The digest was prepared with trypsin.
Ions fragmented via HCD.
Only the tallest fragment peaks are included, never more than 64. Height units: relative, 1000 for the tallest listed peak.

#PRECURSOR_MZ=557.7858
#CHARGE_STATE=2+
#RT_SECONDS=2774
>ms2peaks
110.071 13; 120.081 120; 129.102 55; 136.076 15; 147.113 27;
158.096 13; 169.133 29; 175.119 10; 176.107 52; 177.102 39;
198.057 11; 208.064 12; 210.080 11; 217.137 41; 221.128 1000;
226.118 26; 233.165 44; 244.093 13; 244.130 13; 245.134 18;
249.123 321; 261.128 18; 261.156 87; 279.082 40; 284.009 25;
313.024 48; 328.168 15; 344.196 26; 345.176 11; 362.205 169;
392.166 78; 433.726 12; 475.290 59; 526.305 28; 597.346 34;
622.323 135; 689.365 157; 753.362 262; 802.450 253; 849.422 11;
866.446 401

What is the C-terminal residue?
It is lysine (K).

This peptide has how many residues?
The peptide is 9 residues long.

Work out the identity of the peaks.
y1 = 147.11, y2 = 261.16, y4 = 475.29, y5 = 622.32, y7 = 866.45, y7(2+) = 433.73, b2 = 249.12, b3 = 362.21, b6 = 753.36, y1-H2O = 129.10, y2-NH3 = 244.13, y3-NH3 = 345.18, y6-CH4SO = 689.37, y7-CH4SO = 802.45, y7-NH3 = 849.42, b3-H2O = 344.20, a2 = 221.13, M[Oxidation]I internal = 261.13, MM[Oxidation] internal = 279.08, LMM[Oxidation] internal = 392.17, Imm-F = 120.08

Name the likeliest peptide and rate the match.
  TFLMM[Oxidation]ITNK (strong, 95%)

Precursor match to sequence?
Error in ppm: +0.7 (calculated m/z 557.7854).